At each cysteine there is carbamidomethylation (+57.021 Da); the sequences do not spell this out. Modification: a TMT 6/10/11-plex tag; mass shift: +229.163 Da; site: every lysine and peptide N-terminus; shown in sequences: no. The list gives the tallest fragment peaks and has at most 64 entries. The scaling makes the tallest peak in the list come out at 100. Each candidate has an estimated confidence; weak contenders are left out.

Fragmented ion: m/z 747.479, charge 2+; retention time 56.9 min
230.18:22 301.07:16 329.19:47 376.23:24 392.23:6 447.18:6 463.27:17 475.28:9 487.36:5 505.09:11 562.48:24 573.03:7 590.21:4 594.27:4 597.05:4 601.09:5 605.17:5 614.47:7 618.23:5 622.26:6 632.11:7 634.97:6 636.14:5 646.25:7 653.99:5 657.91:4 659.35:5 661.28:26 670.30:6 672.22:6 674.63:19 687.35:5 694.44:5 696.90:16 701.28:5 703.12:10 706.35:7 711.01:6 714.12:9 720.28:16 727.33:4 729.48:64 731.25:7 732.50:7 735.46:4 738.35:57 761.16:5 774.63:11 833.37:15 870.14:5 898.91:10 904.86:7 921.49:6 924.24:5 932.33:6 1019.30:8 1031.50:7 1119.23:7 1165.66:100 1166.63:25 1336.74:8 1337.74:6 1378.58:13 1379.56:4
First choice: VPFFIVVSK
How sure: very strong, 99%
Alternative assignments: nothing close
Modified residues: only the fixed ones | Explained intensity: 49% | Bonds covered: 7 of 8 | Protein: GTP-binding protein 2 (GTPBP2, Q9BX10) | Protein's organism: Homo sapiens | Measured neutral mass: 1492.943 Da | Stretches of unproven order: P2-F3
Peak labels: 376.23 y1, 463.27 y2, 562.48 y3, 661.28 y4, 774.63 y5, 921.49 y6, 1165.66 y8, 329.19 b1, 720.28 b4, 833.37 b5, 1031.50 b7, 301.07 a1, 738.35 prec-H2O^2+, 1166.63 y8 M+1

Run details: The sample was prepared from Homo sapiens. Conditions of this sample: material: cells (streptavidin-enriched proximity-labeled proteins); genotype: doxycycline-inducible AT1R-APEX overexpression; extract: biotin-streptavidin enrichment; method: TMT multiplexed labeling, Orbitrap. The peptides result from digestion with trypsin. How were the ions fragmented? By CID. Low-resolution MS/MS; allow 0.5 m/z on fragment masses.